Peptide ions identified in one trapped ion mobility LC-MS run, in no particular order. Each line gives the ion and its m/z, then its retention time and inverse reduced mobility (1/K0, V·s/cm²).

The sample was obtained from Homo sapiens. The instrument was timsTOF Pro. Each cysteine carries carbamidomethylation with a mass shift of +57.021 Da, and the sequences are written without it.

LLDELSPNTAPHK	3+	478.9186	40.6	0.765
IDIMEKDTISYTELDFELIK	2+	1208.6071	91.1	1.316
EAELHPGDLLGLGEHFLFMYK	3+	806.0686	102.3	1.054
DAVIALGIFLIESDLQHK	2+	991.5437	107.6	1.275
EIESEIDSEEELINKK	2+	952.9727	53.8	1.212
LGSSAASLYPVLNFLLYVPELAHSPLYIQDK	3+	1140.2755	113.1	1.137
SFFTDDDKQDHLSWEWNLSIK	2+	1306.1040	81.7	1.334
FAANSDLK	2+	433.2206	24.4	0.798
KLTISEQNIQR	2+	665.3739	30.1	0.957
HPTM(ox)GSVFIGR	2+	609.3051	28.0	0.922
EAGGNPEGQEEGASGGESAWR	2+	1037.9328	33.6	1.129
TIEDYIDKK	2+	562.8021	35.4	0.900
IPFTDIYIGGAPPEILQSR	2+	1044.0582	90.7	1.213
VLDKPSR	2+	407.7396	4.6	0.807
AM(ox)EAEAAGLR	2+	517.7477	21.9	0.832
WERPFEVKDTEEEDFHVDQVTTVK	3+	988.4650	58.0	1.042
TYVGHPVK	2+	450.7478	8.2	0.805
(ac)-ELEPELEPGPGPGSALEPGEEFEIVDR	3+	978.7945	74.2	1.084
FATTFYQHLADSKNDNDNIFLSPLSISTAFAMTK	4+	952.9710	100.6	1.183
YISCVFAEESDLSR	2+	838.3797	60.8	1.101
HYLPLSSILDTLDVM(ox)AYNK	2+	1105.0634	94.3	1.275
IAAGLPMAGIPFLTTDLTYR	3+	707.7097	104.2	0.876
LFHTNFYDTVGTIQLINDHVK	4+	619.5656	75.5	0.920
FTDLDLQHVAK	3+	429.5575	45.2	0.776